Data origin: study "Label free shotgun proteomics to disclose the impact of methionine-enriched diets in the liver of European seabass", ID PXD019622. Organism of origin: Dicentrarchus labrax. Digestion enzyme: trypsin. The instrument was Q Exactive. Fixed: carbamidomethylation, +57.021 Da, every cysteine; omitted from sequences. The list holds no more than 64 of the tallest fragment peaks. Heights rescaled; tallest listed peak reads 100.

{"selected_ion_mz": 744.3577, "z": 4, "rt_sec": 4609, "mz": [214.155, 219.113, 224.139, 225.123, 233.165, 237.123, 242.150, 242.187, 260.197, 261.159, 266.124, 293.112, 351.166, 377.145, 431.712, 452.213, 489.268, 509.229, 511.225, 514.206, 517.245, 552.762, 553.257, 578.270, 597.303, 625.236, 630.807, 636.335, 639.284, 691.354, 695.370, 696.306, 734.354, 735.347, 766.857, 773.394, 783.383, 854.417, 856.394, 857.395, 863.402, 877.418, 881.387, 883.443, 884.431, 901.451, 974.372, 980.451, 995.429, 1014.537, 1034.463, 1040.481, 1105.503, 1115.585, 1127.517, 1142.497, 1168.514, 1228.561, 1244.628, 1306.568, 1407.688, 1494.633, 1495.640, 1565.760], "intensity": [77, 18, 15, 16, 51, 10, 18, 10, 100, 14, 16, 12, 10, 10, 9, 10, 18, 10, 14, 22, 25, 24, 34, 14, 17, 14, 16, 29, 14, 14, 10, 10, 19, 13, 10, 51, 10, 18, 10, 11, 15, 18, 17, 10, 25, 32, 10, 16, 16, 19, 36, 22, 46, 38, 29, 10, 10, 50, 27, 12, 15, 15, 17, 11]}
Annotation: 260.20: y2 | 489.27: y4 | 636.34: y5 | 773.39: y6 | 901.45: y7 | 1014.54: y8 | 1115.59: y9 | 1244.63: y10 | 1407.69: y11 | 1565.76: y13 | 783.38: y13^2+ | 877.42: y15^2+ | 242.15: b2 | 242.19: y2-H2O | 883.44: y7-H2O | 884.43: y7-NH3 | 224.14: b2-H2O | 225.12: b2-NH3 | 597.30: b6-H2O | 734.35: b7-H2O | 735.35: b7-NH3 | 863.40: b8-NH3 | 431.71: b8-H2O^2+ | 1034.46: b10-NH3 | 517.25: b10-H2O^2+ | 1105.50: b11-NH3 | 552.76: b11-H2O^2+ | 553.26: b11-NH3^2+ | 630.81: b13-H2O^2+ | 214.16: a2 | 266.12: int(QH) | 293.11: int(YE) | 377.15: int(FND) | 514.21: int(HFND)
Candidate sequences:
  QIGSTQHQGNAVGMGTYETIQHFNDIK (90%)
Monoisotopic mass: 2973.4039 Da; Share of listed intensity explained: 64%; Bond coverage: 12 of 26; Species: Dicentrarchus labrax; Measured neutral mass: 2973.402 Da; Order not shown by the fragments: Q1-I2, G3-V12, G13-M14, G15-T16, N24-D25, I26-K27